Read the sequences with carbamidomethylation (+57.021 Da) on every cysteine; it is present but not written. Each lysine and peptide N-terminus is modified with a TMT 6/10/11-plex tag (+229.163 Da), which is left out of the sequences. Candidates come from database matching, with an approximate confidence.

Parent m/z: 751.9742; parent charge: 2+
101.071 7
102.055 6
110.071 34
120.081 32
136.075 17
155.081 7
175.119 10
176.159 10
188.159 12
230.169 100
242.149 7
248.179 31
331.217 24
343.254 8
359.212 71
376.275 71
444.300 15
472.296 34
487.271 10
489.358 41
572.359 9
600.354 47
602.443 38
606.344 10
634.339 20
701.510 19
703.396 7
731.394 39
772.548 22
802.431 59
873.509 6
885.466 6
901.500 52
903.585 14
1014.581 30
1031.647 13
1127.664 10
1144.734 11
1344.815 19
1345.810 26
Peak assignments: [(376.275, "y1 +K"), (489.358, "y2 +L"), (602.443, "y3 +L"), (701.510, "y4 +V"), (772.548, "y5 +A"), (903.585, "y6 +M"), (1031.647, "y7 +Q"), (1144.734, "y8 +I"), (359.212, "b1 +E"), (472.296, "b2 +I"), (600.354, "b3 +Q"), (731.394, "b4 +M"), (802.431, "b5 +A"), (901.500, "b6 +V"), (1014.581, "b7 +L"), (1127.664, "b8 +L"), (331.217, "a1"), (444.300, "a2"), (572.359, "a3"), (703.396, "a4"), (873.509, "a6"), (242.149, "int(IQ)"), (101.071, "imm. Q"), (102.055, "imm. E"), (230.169, "cleaved tag")]
Likeliest peptide: EIQMAVLLK (99%)
Modifications: only the fixed ones
Monoisotopic mass: 1501.9308 Da
Mass error: +2.0 ppm
Share of listed intensity explained: 75%
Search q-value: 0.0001
From protein: Proteasome assembly chaperone 2 (PSMG2, Q969U7)
Position in protein: 198-206
Organism: Homo sapiens
Neutral mass: 1501.934 Da
Stretches of unproven order: none

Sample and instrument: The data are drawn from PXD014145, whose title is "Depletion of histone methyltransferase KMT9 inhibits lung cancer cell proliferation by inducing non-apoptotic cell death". Sampled organism(s): Homo sapiens. Recorded for this sample: strain: A549; material: cells; time: 3 days after transfection; medium: DMEM with 10% fetal calf serum; mixed conditions: siControl and siKMT9alpha knock-down, 4 replicates each. Proteins were proteolysed with trypsin. Precursors were fragmented using HCD; instrument: Q Exactive.